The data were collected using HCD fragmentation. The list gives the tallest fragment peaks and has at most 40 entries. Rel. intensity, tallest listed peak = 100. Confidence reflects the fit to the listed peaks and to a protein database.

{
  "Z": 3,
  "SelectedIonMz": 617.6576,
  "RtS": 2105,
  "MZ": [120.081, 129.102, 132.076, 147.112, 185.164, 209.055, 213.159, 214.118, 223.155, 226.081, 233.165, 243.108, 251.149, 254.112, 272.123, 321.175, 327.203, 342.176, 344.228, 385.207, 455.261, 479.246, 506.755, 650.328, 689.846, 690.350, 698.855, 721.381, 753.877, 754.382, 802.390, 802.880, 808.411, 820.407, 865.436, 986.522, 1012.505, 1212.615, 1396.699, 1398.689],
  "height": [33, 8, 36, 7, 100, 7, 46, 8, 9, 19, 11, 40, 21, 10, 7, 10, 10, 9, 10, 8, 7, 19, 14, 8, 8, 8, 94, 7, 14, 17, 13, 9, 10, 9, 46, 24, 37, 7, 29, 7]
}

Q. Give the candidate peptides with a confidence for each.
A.
* IVNQPSSLFGSKSASSKN (confident, 99%)

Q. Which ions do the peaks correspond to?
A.
721.381 y7
808.411 y8
865.436 y9
1012.505 y10
506.755 y10++
1212.615 y12
650.328 y13++
1396.699 y14
698.855 y14++
213.159 b2
327.203 b3
455.261 b4
986.522 b9
689.846 y14-H2O++
690.350 y14-NH3++
753.877 y15-H2O++
185.164 a2
214.118 internal VN
243.108 internal NQ
254.112 internal PSS-H2O
272.123 internal PSS
342.176 internal VNQ
385.207 internal PSSL
120.081 immonium F
754.382 y15-H2O++ isotope

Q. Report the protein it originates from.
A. E3 ubiquitin-protein ligase HUWE1 (HUWE1, Q7Z6Z7), residues 2256 to 2273.

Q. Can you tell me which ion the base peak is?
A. The peak at m/z 185.164 is assigned to a2, which represents the first 2 residues (IV), charge 1+, minus CO.